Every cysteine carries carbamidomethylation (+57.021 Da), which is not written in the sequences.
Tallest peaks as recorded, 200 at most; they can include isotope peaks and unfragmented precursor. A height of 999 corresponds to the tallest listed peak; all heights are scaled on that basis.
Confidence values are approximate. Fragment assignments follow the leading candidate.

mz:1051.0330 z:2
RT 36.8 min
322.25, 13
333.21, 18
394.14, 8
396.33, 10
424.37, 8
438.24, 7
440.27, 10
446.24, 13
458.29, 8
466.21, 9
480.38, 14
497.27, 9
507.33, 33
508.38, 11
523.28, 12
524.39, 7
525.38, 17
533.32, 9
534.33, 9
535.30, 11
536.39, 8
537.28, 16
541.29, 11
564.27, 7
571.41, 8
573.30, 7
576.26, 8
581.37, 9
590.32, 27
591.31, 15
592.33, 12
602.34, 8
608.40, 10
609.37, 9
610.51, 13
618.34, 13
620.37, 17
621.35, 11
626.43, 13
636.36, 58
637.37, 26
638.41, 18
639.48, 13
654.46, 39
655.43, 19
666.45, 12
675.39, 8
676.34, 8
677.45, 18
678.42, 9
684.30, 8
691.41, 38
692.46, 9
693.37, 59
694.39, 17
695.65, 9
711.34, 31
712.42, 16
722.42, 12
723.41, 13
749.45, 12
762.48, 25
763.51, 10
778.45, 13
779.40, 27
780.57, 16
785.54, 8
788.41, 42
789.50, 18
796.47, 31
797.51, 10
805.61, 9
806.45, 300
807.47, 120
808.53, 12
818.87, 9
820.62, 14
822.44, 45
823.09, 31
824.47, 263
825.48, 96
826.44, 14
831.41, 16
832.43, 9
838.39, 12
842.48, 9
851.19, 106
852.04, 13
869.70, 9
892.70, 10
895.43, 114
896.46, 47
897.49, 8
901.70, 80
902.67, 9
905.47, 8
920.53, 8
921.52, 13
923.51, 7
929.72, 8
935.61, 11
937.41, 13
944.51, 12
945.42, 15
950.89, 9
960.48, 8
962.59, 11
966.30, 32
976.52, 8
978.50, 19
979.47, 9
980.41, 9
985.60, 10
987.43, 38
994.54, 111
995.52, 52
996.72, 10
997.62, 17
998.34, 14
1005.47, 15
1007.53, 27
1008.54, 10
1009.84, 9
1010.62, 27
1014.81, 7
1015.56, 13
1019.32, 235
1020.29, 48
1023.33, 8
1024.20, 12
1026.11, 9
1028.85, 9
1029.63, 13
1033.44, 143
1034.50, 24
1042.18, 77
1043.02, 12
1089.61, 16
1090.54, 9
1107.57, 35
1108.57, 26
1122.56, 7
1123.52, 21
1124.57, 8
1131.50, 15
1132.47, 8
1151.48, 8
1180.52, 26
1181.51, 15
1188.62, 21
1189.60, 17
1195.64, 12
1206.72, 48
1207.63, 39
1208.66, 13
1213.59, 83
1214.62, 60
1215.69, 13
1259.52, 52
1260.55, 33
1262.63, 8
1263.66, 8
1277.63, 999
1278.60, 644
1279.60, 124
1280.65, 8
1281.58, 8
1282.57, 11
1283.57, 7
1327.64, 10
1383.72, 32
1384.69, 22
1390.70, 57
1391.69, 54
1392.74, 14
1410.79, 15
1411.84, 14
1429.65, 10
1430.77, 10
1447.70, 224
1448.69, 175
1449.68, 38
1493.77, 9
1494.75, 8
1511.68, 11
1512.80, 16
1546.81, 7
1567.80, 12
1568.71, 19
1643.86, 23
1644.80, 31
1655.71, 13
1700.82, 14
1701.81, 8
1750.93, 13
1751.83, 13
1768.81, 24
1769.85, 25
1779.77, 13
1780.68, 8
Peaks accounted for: 590.32 y6, 691.41 y7, 895.43 y9, 994.54 y10, 1123.52 y11, 1180.52 y12, 1277.63 y13, 1390.70 y14, 1447.70 y15, 1643.86 y17, 822.44 y17++, 851.19 y18++, 901.70 y19++, 654.46 b7, 711.34 b8, 824.47 b9, 1107.57 b12, 1206.72 b13, 1768.81 b19, 1259.52 y13-H2O, 636.36 b7-H2O, 693.37 b8-H2O, 806.45 b9-H2O, 1188.62 b13-H2O, 796.47 a9, 1042.18 precursor-H2O++, 655.43 b7 isotope, 692.46 y7 isotope, 694.39 b8-H2O isotope, 712.42 b8 isotope, 807.47 b9-H2O isotope, 825.48 b9 isotope, 896.46 y9 isotope, 995.52 y10 isotope, 1108.57 b12 isotope, 1124.57 y11 isotope, 1181.51 y12 isotope, 1189.60 b13-H2O isotope, 1207.63 b13 isotope, 1278.60 y13 isotope, 1391.69 y14 isotope, 1448.69 y15 isotope, 1769.85 b19 isotope
First choice: IGETGPVGLPGEVGM(ox)TGSIGEK
Match confidence: 0.99
Mods: oxidation on M15
Mass error: +5.0 ppm
Explained intensity: 62%
Cleavages seen: 13 of 21
Stretches of unproven order: I1-E3, P6-V7, G14-M15, G17-I19, G20-K22

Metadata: Recorded for this sample: run type: standard; material: synthetic tryptic peptide pool. Mass spectrometer Orbitrap Fusion ETD, fragmentation CID. Fragment tolerance: 0.5 m/z. Source: synthetic peptides.